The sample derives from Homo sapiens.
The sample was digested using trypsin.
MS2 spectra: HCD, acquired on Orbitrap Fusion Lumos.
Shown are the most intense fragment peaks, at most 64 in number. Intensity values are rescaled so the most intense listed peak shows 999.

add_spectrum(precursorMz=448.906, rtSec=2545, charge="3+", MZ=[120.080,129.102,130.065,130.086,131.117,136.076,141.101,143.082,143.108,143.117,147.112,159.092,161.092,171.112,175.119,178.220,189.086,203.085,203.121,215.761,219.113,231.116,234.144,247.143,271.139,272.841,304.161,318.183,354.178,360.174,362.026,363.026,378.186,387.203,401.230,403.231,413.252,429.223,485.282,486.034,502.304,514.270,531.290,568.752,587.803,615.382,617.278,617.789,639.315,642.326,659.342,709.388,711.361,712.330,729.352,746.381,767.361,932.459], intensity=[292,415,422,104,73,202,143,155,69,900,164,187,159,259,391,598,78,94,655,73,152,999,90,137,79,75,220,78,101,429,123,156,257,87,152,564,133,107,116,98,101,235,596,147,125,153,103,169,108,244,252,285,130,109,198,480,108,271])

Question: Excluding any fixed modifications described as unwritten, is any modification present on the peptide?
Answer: Yes, the peptide bears a diglycine remnant of ubiquitin on K3.

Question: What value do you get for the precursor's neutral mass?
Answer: Multiplying (m/z − 1.00728) by 3 gives a neutral mass of 1343.696 Da.

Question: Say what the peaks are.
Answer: 143.117 a2 | 159.092 imm. W | 171.112 b2 | 175.119 y1 | 304.161 y2 | 403.231 y3 | 413.252 b3 | 531.290 y4 | 587.803 y8(2+) | 642.326 y5-NH3 | 659.342 y5 | 729.352 y6-NH3 | 746.381 y6 | 932.459 y7

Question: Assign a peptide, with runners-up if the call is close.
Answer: AVK[+114.0429]WSQQVER, near certain

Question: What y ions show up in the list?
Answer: y1, y2, y3, y4, y5, y6, y7 and y8.

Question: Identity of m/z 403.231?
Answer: The m/z 403.231 peak is y3, meaning the last 3 residues (VER), charge 1+.

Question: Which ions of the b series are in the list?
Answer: b2 and b3.

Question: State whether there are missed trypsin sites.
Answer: Count: 0.